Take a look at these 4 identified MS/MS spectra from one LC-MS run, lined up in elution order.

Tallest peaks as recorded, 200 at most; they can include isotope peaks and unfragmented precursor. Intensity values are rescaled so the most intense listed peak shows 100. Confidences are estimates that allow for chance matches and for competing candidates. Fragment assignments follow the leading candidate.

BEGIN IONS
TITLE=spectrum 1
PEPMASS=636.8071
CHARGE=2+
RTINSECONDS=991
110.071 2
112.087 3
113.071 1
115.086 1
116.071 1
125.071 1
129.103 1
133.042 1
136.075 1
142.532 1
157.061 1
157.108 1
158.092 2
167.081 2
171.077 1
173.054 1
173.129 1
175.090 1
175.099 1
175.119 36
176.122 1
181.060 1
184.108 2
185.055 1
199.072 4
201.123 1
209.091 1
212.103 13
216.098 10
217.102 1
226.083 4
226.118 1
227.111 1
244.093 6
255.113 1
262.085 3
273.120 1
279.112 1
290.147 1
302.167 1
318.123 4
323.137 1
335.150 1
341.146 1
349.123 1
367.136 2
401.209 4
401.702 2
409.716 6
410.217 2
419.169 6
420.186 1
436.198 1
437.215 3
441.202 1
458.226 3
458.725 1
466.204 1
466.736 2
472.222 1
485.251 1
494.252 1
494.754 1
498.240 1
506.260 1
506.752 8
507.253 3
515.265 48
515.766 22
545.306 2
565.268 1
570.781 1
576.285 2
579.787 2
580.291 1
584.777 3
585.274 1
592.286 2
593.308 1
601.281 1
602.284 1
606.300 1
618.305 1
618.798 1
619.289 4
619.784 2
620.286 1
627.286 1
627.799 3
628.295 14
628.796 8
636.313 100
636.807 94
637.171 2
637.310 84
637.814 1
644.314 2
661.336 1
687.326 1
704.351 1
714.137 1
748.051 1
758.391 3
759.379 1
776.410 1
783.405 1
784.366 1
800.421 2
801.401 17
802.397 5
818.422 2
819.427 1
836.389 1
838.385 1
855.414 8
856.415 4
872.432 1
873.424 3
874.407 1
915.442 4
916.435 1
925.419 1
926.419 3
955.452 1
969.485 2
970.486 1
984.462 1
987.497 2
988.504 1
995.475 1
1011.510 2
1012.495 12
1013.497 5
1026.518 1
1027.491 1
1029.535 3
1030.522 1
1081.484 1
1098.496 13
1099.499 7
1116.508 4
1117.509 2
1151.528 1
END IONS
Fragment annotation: y1 +R = 175.119, y2 +D = 290.147, y3 +F = 437.215, y4 +R = 593.308, y6 +PQ = 818.422, y6++ = 409.716, y7++ +N = 466.736, y8 +P = 1029.535, y8++ = 515.265, y9++ +E = 579.787, b2 +NE = 244.093, b3 +P = 341.146, b9 = 1098.496, y1-H2O = 157.108, y1-NH3 = 158.092, y2-NH3 = 273.120, y3-NH3 = 420.186, y4-NH3 = 576.285, y5-NH3 = 704.351, y6-H2O = 800.421, y6-NH3 = 801.401, y6-NH3++ = 401.209, y7-NH3 = 915.442, y7-NH3++ = 458.226, y8-H2O = 1011.510, y8-NH3 = 1012.495, y8-H2O++ = 506.260, y8-NH3++ = 506.752, y9-H2O++ = 570.781, b2-H2O = 226.083, b3-H2O = 323.137, a2 = 216.098, precursor-H2O++ = 627.799, precursor-NH3++ = 628.295, precursor++ = 636.807, int PN-CO = 184.108, int PN = 212.103, int PQ = 226.118, int PQRFD = 644.314, immonium R-NH3 = 112.087, y1 iso1 = 176.122, a2 iso1 = 217.102, y6++ iso1 = 410.217, y7-NH3++ iso1 = 458.725, y8-NH3++ iso1 = 507.253, y8++ iso1 = 515.766, y9++ iso1 = 580.291, precursor-NH3++ iso1 = 628.796, precursor++ iso1 = 637.310, precursor++ iso2 = 637.814, y6 iso1 = 819.427, y8-NH3 iso1 = 1013.497, b9 iso1 = 1099.499
Best candidate: NEPNPQRFDR
Reliability: 0.99
Close rivals: none close
Chemical formula: C53H81N19O18
Bond coverage: 8 of 9

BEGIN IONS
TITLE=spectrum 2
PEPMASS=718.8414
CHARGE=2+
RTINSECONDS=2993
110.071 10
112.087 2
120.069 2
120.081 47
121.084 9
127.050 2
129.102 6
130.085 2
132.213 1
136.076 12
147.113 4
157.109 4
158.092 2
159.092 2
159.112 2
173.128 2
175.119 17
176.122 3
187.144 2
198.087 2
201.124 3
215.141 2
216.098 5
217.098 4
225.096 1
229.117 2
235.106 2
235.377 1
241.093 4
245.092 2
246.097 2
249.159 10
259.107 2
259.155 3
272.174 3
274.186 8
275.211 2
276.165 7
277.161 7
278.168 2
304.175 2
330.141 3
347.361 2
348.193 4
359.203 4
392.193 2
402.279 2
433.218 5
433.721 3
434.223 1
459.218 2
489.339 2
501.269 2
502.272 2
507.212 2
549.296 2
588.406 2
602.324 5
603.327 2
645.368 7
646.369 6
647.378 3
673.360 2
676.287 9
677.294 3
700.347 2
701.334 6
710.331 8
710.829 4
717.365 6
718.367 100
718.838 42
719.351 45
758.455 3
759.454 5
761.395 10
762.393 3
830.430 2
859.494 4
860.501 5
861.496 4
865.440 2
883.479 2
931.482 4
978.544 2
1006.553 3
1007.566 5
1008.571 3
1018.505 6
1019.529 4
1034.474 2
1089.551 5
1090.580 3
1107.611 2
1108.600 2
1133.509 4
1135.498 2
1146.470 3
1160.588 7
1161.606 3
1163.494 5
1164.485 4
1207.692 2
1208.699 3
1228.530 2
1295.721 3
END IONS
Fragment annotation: y1 +R = 175.119, y2 +V = 274.186, y7 = 761.395, y10 +PC[Carbamidomethyl]D = 1133.509, b2 +RF = 304.175, b5 +PC[Carbamidomethyl]D = 676.287, b10 = 1163.494, y1-H2O = 157.109, y1-NH3 = 158.092, b10-NH3 = 1146.470, a10 = 1135.498, precursor-NH3++ = 710.331, precursor++ = 718.838, immonium R-NH3 = 112.087, immonium F = 120.081, immonium F iso1 = 121.084, y1 iso1 = 176.122, b5 iso1 = 677.294, precursor-NH3++ iso1 = 710.829, y7 iso1 = 762.393
Best candidate: RFPC[Carbamidomethyl]DFGPGEVR
Reliability: 0.90
Close rivals: none close
Chemical formula: C63H93N19O18S
Bond coverage: 4 of 11

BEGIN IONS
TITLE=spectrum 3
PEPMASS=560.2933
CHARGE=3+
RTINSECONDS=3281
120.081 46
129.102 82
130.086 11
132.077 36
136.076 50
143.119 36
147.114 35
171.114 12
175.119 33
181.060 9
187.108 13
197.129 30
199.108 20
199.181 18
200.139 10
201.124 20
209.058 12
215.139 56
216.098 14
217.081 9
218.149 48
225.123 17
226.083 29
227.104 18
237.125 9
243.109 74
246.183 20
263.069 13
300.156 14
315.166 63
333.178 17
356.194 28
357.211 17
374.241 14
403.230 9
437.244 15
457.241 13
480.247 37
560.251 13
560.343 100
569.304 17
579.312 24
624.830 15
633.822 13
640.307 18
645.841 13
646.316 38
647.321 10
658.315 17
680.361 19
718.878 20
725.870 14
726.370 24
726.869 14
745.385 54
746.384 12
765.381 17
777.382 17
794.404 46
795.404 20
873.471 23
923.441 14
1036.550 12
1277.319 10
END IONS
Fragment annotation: y1 +R = 175.119, y3 +VE = 403.230, y5 +NE = 646.316, y6 +V = 745.385, y7 +K = 873.471, y7++ = 437.244, y8 +Y = 1036.550, y9++ +T = 569.304, y10++ +E = 633.822, y12++ +GL = 718.878, b3 +ELG = 300.156, b2-H2O = 225.123, a2 = 215.139, immonium Y = 136.076, y5 iso1 = 647.321, y6 iso1 = 746.384
Best candidate: ELGLETYKVNEVER
Reliability: 0.99
Close rivals: none close
Chemical formula: C73H119N19O26
Bond coverage: 10 of 13

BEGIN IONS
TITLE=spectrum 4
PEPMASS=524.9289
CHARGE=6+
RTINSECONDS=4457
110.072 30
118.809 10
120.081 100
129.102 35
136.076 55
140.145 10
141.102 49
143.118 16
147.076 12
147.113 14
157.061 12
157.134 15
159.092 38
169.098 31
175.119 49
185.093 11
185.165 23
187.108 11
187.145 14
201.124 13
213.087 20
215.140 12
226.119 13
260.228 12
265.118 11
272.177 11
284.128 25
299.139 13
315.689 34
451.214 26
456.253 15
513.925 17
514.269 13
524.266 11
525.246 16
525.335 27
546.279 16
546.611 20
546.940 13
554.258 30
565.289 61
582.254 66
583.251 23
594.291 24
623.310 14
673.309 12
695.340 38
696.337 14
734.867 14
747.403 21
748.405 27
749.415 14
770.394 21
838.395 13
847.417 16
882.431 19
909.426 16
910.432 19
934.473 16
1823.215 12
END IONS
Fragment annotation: y1 +R = 175.119, y5++ = 315.689, y12++ = 734.867, y13++ +A = 770.394, y13+++ = 513.925, y14+++ +P = 546.279, y15++ +G = 847.417, y15+++ = 565.289, y16+++ +S = 594.291, y17++ +S = 934.473, y17+++ = 623.310, b3 +RYM = 451.214, b4 +M = 582.254, b5 +I = 695.340, b7 +VD = 909.426, y16-NH3++ = 882.431, a4 = 554.258, int PA-CO = 141.102, int PA = 169.098, int DP-CO = 185.093, int IS = 201.124, int DP = 213.087, int GPA = 226.119, immonium Y = 136.076, y14+++ iso1 = 546.611, b7 iso1 = 910.432
Best candidate: RYMMIVDPAISSSGPAGSYRPYDEGLRR
Reliability: 0.90
Close rivals: none close
Chemical formula: C136H214N40O42S2
Bond coverage: 12 of 27

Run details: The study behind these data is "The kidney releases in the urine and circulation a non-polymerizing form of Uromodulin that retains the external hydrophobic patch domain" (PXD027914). The material is from Homo sapiens. The study asks whether a non-polymerizing form of uromodulin that keeps the external hydrophobic patch (THP+EHP) exists in urine and serum. Uromodulin was immunoprecipitated from human urine (after removing polymerizing THP) or from serum and digested with trypsin or chymotrypsin to map its C terminus by LC-MS/MS with different fragmentation modes. The sample: material: urine; method: Orbitrap Exploris 480, FAIMS 3 compensation voltages, 180 min gradient. Peptides were produced with trypsin as the protease. Fragmentation by HCD.